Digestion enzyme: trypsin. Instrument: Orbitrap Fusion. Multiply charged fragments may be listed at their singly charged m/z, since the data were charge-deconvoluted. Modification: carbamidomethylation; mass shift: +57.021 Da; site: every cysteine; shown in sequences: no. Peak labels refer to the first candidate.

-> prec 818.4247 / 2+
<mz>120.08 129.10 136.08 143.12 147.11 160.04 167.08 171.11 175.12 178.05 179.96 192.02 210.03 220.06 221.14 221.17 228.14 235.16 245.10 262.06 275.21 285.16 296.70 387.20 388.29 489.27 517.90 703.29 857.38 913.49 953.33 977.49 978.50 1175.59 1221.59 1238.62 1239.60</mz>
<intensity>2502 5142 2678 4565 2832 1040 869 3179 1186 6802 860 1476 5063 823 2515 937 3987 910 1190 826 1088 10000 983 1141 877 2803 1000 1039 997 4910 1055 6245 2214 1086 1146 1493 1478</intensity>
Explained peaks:
147.11: y1 +K
275.21: y2 +K
388.29: y3 +L
977.49: y8
1238.62: y10 +NF
171.11: b2 +GL
285.16: b3 +N
129.10: y1-18
913.49: y8-64
1221.59: y10-17
143.12: a2
703.29: internal-PM(ox)SEEL
120.08: Imm-F
Candidate: GLNLNFPM(ox)SEELKK
Confidence in the match: 0.99
Modifications: oxidation on M8
Elemental formula: C72H118N18O23S
Calculated monoisotopic mass: 1634.8338 Da
Precursor error: +0.6 ppm
Matched intensity: 51%
Bond coverage: 7 of 13
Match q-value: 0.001
Precursor neutral mass: 1634.835 Da
Residues whose order the peaks leave open: G1-L2, N5-F6, P7-E11